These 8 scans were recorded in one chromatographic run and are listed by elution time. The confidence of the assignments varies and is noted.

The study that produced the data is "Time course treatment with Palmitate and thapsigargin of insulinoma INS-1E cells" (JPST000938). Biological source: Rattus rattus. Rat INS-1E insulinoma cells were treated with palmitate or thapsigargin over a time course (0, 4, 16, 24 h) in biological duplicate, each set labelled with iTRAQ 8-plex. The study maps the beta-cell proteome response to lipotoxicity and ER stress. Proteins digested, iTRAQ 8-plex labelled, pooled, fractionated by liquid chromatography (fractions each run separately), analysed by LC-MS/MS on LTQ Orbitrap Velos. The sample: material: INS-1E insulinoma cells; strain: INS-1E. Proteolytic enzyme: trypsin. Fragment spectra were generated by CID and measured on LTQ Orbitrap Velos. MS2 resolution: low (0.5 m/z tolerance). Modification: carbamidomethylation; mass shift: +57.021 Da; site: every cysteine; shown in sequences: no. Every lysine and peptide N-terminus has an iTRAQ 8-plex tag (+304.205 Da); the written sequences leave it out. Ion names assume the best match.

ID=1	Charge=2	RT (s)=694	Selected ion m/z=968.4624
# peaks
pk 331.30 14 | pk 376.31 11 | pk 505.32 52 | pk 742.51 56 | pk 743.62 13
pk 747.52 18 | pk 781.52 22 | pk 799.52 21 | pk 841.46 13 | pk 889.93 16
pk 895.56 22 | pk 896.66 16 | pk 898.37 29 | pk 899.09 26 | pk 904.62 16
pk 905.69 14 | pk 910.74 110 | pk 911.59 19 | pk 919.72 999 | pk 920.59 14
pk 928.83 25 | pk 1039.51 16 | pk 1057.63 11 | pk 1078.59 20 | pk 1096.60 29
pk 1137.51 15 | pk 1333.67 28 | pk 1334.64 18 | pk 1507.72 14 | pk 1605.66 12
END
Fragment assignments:
y2: 331.30
y7: 799.52
y10: 1096.60
b1: 376.31
b2: 505.32
b8: 1137.51
y7-H2O: 781.52
y10-H2O: 1078.59
y13-H3PO4: 1333.67
b5-H3PO4: 742.51
b8-H3PO4: 1039.51
b13-H3PO4: 1507.72
b7-H3PO4 or y8-H2O: 910.74
p-H3PO4^2: 919.72
b5-H3PO4 isotope: 743.62
Match: AEPAS[Phospho]PAEAPQGDRR
Estimated confidence: 95%
Calculated monoisotopic mass: 1934.9154 Da
Intensity explained: 84%
Order not fixed by the main ion series: P3-S5, P6-E8, A9-D13

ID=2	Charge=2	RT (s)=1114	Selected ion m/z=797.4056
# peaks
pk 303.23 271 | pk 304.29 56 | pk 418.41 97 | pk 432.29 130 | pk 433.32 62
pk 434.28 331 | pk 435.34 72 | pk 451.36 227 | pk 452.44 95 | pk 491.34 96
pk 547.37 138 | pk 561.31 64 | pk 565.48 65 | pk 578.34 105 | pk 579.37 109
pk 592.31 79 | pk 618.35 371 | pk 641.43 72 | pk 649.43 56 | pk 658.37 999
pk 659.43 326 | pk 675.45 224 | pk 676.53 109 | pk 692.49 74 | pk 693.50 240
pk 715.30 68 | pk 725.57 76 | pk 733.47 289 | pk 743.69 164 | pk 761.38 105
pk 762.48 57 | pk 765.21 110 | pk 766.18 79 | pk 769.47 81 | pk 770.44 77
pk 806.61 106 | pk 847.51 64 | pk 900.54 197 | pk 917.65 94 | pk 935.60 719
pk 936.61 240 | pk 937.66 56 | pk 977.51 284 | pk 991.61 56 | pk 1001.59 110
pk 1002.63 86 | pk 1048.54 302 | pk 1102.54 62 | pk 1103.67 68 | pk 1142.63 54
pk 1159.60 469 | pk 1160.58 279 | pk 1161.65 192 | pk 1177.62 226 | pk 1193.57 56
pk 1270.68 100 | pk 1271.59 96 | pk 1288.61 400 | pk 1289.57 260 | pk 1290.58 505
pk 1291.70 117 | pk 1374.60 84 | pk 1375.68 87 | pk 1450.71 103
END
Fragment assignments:
y2: 303.23
y3: 432.29
y4: 561.31
y5: 658.37
y7: 900.54
y8: 1001.59
y9: 1102.54
y10: 1159.60
b1: 434.28
b2: 491.34
b3: 592.31
b4: 693.50
b5: 806.61
b6: 935.60
b8: 1161.65
b9: 1290.58
y5-NH3: 641.43
y6-H2O: 769.47
y10-NH3: 1142.63
b4-H2O: 675.45
b1 isotope: 435.34
y5 isotope: 659.43
b4-H2O isotope: 676.53
b6 isotope: 936.61
y8 isotope: 1002.63
y10 isotope: 1160.58
b9 isotope: 1291.70
Match: EGTTLEPEEQR selected as M+1
Estimated confidence: 99%
Calculated monoisotopic mass: 1591.7996 Da
Intensity explained: 56%
Order not fixed by the main ion series: Q10-R11

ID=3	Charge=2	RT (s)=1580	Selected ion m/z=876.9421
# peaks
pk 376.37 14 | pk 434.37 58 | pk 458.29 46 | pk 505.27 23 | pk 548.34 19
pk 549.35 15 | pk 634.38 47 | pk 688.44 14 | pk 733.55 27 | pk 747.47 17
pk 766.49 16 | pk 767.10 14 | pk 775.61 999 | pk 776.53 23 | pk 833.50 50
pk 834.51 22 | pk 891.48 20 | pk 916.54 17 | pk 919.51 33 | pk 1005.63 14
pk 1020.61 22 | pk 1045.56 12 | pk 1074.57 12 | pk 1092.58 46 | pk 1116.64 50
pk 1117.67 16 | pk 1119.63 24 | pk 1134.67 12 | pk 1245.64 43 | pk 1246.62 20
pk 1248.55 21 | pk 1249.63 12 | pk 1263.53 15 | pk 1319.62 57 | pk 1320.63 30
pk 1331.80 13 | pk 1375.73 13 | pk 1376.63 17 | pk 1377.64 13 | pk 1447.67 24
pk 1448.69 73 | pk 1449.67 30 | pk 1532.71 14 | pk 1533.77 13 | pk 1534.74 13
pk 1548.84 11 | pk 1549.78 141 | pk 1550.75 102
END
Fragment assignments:
y9: 833.50
b6: 919.51
y12-H2O: 1116.64
y13-H2O: 1245.64
a14: 1549.78
y9 isotope: 834.51
y12-H2O isotope: 1117.67
Match: ALEEGDGSVSGSSPR selected as M+1
Estimated confidence: 90%
Calculated monoisotopic mass: 1750.8640 Da
Intensity explained: 15%
Order not fixed by the main ion series: A1-D6, G7-R15

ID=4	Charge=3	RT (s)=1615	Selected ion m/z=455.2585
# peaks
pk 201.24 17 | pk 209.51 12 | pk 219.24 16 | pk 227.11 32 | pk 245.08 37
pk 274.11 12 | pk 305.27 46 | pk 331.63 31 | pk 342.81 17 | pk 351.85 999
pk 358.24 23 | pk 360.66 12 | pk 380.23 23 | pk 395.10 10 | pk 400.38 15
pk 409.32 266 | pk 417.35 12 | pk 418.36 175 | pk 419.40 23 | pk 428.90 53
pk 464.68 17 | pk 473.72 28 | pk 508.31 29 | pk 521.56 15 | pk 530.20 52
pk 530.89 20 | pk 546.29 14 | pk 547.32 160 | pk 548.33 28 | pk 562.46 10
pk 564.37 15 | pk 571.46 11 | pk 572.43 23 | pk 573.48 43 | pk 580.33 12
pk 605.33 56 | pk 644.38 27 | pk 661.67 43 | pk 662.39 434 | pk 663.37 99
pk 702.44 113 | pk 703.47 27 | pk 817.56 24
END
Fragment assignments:
y2: 508.31
y3: 605.33
y4: 702.44
y4^2: 351.85
y5: 817.56
y5^2: 409.32
y6^2: 473.72
b1: 418.36
b2: 547.32
b3: 662.39
b4^2: 380.23
b5^2: 428.90
b3-H2O: 644.38
b1 isotope: 419.40
b2 isotope: 548.33
b3 isotope: 663.37
y4 isotope: 703.47
Match: LEDPD[Dehydrated]GK
Estimated confidence: 90%
Calculated monoisotopic mass: 1362.7605 Da
Intensity explained: 82%
Order not fixed by the main ion series: G6-K7

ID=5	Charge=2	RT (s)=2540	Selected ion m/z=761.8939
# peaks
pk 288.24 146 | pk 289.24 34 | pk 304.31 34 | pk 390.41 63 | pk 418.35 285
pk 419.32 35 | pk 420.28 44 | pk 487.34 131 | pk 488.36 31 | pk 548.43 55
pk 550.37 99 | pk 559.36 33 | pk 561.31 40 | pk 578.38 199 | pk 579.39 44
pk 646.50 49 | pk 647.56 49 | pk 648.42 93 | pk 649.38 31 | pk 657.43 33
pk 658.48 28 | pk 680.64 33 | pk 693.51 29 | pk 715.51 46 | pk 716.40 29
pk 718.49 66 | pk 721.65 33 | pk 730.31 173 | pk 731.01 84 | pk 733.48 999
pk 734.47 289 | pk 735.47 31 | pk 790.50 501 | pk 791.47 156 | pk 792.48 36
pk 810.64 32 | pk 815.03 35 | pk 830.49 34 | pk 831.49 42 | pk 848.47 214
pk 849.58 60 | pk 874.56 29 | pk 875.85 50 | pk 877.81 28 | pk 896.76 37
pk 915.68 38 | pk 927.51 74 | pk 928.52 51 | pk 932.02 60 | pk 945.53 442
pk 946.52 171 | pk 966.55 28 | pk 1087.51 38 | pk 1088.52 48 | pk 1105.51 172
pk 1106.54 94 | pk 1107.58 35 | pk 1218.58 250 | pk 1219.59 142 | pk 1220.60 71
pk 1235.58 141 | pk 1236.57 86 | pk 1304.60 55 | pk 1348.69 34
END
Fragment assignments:
y2: 288.24
y4: 488.36
y6: 646.50
y7: 733.48
y8: 848.47
y9: 945.53
y10: 1105.51
b1: 418.35
b2: 578.38
b4: 790.50
b9: 1235.58
b10: 1348.69
y7-H2O: 715.51
y8-H2O: 830.49
y8-NH3: 831.49
y9-H2O: 927.51
y10-H2O: 1087.51
b3-H2O: 657.43
b9-NH3: 1218.58
a1: 390.41
a2: 550.37
b1 isotope: 419.32
b2 isotope: 579.39
y7 isotope: 734.47
b4 isotope: 791.47
y9 isotope: 946.52
b9-NH3 isotope: 1219.59
b9 isotope: 1236.57
Match: LCPN[Deamidated]STGAEIR
Estimated confidence: 99%
Calculated monoisotopic mass: 1521.7764 Da
Intensity explained: 72%
Order not fixed by the main ion series: T6-G7, A8-E9

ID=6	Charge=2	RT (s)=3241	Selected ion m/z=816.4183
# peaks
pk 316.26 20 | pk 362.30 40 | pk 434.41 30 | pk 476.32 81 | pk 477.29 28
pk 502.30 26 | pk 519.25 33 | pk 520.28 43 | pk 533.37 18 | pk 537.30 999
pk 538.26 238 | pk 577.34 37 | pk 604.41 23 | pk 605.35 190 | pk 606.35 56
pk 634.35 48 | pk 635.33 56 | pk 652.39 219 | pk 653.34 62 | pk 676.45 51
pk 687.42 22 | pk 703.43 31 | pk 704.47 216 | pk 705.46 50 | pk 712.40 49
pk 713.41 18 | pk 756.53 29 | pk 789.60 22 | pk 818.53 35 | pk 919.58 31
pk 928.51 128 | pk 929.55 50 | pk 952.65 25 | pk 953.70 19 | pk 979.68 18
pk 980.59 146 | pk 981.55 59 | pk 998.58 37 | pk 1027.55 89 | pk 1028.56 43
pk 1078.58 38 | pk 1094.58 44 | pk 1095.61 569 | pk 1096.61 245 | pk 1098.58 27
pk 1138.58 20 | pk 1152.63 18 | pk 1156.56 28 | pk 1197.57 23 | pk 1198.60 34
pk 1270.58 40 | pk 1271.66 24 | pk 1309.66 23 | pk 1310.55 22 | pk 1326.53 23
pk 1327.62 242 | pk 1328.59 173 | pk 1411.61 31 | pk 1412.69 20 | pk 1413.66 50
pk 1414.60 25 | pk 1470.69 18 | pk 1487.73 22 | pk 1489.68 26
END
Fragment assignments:
y5: 537.30
y6: 652.39
y8: 928.51
y9: 1027.55
y10: 1156.56
y11: 1270.58
b1: 362.30
b2: 476.32
b3: 605.35
b4: 704.47
b6: 980.59
b7: 1095.61
b8: 1152.63
y5-H2O: 519.25
y5-NH3: 520.28
y6-H2O: 634.35
y6-NH3: 635.33
y10-H2O: 1138.58
b4-NH3: 687.42
b7-NH3: 1078.58
a3: 577.34
a4: 676.45
a5: 789.60
a6: 952.65
b2 isotope: 477.29
y5 isotope: 538.26
b3 isotope: 606.35
y6 isotope: 653.34
b4 isotope: 705.46
y8 isotope: 929.55
b6 isotope: 981.55
y9 isotope: 1028.56
b7 isotope: 1096.61
Match: GNEVLYN[Deamidated]GFTGR
Estimated confidence: 99%
Calculated monoisotopic mass: 1630.8258 Da
Intensity explained: 77%
Order not fixed by the main ion series: L5-Y6, F9-R12

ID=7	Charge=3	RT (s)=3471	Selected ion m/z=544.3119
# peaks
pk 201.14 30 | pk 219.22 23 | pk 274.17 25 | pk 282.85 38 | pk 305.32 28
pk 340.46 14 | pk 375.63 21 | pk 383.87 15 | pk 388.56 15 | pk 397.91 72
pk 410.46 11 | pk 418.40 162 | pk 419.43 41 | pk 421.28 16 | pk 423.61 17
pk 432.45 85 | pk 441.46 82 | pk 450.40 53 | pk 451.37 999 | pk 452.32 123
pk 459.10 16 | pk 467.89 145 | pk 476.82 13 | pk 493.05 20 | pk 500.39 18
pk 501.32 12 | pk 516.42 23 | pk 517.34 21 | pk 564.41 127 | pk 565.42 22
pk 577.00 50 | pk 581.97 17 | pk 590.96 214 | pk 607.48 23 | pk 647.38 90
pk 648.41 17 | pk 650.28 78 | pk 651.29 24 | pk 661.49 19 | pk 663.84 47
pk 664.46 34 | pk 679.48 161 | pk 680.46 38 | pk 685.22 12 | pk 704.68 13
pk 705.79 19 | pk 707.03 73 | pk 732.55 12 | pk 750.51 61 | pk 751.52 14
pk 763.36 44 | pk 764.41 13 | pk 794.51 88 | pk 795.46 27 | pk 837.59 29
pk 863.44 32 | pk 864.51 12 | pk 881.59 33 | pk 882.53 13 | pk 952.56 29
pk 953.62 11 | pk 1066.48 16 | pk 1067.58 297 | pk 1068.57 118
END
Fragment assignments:
y1: 451.37
y2: 564.41
y2^2: 282.85
y3: 679.48
y4: 750.51
y5: 837.59
y6^2: 493.05
y8^2: 607.48
b1: 418.40
b3: 647.38
b4: 794.51
b4^2: 397.91
b5: 881.59
b5^2: 441.46
b6: 952.56
b7: 1067.58
b8^2: 590.96
b2-NH3: 516.42
b5-H2O^2: 432.45
b6-H2O^2: 467.89
y1 isotope: 452.32
y2 isotope: 565.42
b3 isotope: 648.41
y3 isotope: 680.46
y4 isotope: 751.52
b4 isotope: 795.46
b5 isotope: 882.53
b6 isotope: 953.62
b7 isotope: 1068.57
Match: IN[Deamidated]NFSADIK
Estimated confidence: 50%
Runners-up: INN[Deamidated]FSADIK, probability 50%
The peaks do not settle the modification site.

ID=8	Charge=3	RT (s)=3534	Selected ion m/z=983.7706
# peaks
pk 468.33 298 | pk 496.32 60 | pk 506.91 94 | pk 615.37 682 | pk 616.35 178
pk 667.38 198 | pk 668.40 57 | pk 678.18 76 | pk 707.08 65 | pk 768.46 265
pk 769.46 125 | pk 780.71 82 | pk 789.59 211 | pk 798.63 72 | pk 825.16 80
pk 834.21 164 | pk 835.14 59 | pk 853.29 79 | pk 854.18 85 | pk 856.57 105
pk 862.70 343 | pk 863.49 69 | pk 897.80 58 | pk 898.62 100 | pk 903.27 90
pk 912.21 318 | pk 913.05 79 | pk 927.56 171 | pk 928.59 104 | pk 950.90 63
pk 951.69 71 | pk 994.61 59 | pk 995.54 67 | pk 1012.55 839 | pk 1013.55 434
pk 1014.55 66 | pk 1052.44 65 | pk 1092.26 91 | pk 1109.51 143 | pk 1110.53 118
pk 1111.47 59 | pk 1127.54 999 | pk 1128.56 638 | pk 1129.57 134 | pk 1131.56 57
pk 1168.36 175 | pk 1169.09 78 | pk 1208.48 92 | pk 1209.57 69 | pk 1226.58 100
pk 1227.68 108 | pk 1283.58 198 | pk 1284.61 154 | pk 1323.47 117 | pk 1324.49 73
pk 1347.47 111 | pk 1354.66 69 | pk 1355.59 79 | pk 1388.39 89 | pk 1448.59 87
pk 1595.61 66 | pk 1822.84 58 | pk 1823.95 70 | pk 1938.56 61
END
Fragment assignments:
y4: 496.32
y6: 667.38
y7: 768.46
y9: 1012.55
y9^2: 506.91
y10: 1127.54
y11: 1226.58
y12: 1283.58
y13: 1354.66
y13^2: 678.18
y23^2: 1168.36
b1: 468.33
b2: 615.37
b5: 856.57
b6: 927.56
b12: 1595.61
b12^2: 798.63
b13^2: 834.21
b14^2: 862.70
b15: 1822.84
b15^2: 912.21
b21^2: 1227.68
b24^2: 1388.39
y9-H2O: 994.61
y9-NH3: 995.54
y10-H2O: 1109.51
b12-H2O^2: 789.59
b13-H2O^2: 825.16
b2 isotope: 616.35
y6 isotope: 668.40
b6 isotope: 928.59
y9 isotope: 1013.55
y10 isotope: 1128.56
y12 isotope: 1284.61
b15 isotope: 1823.95
Match: YM[Oxidation]PGSAGM[Dioxidation]DTTMAGVDPFTGNSAYR
Estimated confidence: 55%
Runners-up: YMP[Oxidation]GSAGM[Dioxidation]DTTMAGVDPFTGNSAYR, probability 20%; YM[Dioxidation]PGSAGMDTTM[Oxidation]AGVDPFTGNSAYR, probability 10%; none of these, probability 15%
The peaks do not settle the modification site.